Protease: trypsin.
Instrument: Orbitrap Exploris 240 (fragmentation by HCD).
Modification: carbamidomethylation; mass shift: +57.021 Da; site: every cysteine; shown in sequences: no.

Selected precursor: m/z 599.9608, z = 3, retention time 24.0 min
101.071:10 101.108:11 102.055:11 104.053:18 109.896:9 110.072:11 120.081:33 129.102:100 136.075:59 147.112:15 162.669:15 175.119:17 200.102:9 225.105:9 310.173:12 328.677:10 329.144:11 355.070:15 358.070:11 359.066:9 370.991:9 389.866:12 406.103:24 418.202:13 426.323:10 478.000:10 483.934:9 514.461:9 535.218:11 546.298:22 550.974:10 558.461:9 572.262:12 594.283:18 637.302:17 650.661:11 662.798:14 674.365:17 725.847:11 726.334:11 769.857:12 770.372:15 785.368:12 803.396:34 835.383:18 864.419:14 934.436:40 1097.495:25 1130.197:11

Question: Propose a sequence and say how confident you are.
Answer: KMAQELYMEQKNER (0.99)

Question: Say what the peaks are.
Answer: y1 at 175.119, y3 at 418.202, y4 at 546.298, y5 at 674.365, y6 at 803.396, y7 at 934.436, y8 at 1097.495, y12^2 at 769.857, y13^2 at 835.383, b7 at 864.419, y5-18^2 at 328.677, a1 at 101.108, precursor-17^3 at 594.283, internal AQ at 200.102, internal AQE at 329.144, Q immonium at 101.071, E immonium at 102.055, M immonium at 104.053, Y immonium at 136.075